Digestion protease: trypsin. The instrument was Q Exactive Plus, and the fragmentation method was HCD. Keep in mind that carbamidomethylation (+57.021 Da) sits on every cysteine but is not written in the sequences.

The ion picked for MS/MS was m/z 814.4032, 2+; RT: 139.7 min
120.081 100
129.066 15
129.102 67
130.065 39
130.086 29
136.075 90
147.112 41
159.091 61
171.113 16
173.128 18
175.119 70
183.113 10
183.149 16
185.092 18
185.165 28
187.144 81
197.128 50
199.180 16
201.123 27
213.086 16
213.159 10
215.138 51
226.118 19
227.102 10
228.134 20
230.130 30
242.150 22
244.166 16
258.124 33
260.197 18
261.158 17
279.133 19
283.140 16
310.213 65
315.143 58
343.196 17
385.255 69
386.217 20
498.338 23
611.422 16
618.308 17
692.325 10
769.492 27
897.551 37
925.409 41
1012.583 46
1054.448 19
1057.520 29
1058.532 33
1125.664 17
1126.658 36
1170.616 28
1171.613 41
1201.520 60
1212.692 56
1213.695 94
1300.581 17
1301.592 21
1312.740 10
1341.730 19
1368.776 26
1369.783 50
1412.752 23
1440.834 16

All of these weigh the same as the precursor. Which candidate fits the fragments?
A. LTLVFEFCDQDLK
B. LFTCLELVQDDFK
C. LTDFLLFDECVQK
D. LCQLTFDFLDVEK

Chosen: A (LTLVFEFCDQDLK). b and y ion matches: 8 for A, 2 for B, 3 for C and 1 for D.

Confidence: 99%
Identified fragments: 147.112 = y1+; 260.197 = y2+; 618.308 = y5+; 925.409 = y7+; 1054.448 = y8+; 1201.520 = y9+; 1300.581 = y10+; 215.138 = b2+; 129.102 = y1-H2O+; 130.086 = y1-NH3+; 197.128 = b2-H2O+; 310.213 = b3-H2O+; 187.144 = a2+; 120.081 = immonium F; 1301.592 = y10+ isotope
Another precursor seems to contribute: WAGVSLDQSALLPLR/2 at m/z 813.45, with 175.119 = y1+; 258.124 = b2+; 315.143 = b3+; 385.255 = y3+; 498.338 = y4+; 611.422 = y5+; 769.492 = y7+; 897.551 = y8+; 1125.664 = y10+; 1212.692 = y11+; 1368.776 = y13+